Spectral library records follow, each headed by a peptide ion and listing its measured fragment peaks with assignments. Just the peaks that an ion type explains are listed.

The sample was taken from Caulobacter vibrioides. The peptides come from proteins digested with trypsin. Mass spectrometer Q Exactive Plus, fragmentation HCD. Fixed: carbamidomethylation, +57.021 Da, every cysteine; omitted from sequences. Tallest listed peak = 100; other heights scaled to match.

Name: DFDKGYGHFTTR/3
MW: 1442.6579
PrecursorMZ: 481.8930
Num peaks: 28
110.07 68 imm H
112.09 4 imm R-NH3
120.08 100 imm F
136.08 8 imm Y
158.09 3 y1-NH3
175.12 37 y1
193.10 6 internal-GY-CO
221.09 4 internal-GY
231.11 3 internal-FT-H2O
235.11 94 a2
244.13 3 internal-DK
249.12 4 internal-FT
263.10 14 b2
276.17 6 y2
331.17 12 y5++
359.69 12 y6++
377.22 30 y3
443.55 5 y11+++
469.73 23 y8++
524.28 50 y4
533.77 13 y9++
582.29 3 y10-H2O++
582.78 3 y10-NH3++
591.29 14 y10++
661.34 5 y5
718.37 19 y6
881.42 5 y7
938.45 21 y8
Certainty: almost certain